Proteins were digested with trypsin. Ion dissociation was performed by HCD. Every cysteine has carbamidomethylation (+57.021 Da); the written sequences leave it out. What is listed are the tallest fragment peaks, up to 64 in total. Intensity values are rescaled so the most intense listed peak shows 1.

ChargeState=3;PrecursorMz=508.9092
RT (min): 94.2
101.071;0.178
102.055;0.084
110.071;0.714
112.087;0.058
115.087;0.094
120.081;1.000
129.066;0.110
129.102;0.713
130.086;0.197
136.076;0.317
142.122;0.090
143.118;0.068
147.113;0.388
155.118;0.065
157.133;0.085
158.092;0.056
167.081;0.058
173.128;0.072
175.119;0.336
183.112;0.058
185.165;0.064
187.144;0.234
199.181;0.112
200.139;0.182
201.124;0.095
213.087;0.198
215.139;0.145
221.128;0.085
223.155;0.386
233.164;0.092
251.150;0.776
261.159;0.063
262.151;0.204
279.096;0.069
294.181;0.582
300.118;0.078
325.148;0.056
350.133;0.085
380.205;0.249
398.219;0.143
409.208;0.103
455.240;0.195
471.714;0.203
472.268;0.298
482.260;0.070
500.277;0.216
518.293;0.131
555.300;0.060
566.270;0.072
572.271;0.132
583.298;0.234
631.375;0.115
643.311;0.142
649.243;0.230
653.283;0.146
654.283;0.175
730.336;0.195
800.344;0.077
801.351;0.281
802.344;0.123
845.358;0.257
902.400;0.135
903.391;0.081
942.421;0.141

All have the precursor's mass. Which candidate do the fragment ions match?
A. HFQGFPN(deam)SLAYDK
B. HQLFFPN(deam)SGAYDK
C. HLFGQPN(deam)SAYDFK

Choice C, HLFGQPN(deam)SAYDFK.

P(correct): 99%
Marked peaks: imm. Q (101.07), imm. H (110.07), imm. F (120.08), y1-H2O (129.10), y1-NH3 (130.09), imm. Y (136.08), y1 (147.11), internal-PN(deam) (213.09), a2 (223.16), internal-LF-CO (233.16), b2 (251.15), internal-LF (261.16), internal-YD (279.10), y2 (294.18), internal-PN(deam)S (300.12), internal-AYD (350.13), b3-H2O (380.21), b3 (398.22), y3 (409.21), b4 (455.24), y8++ (471.71), a5 (555.30), b5-NH3 (566.27), y4 (572.27), b5 (583.30), y5 (643.31), internal-PN(deam)SAYD (649.24), y6 (730.34), y8 (942.42)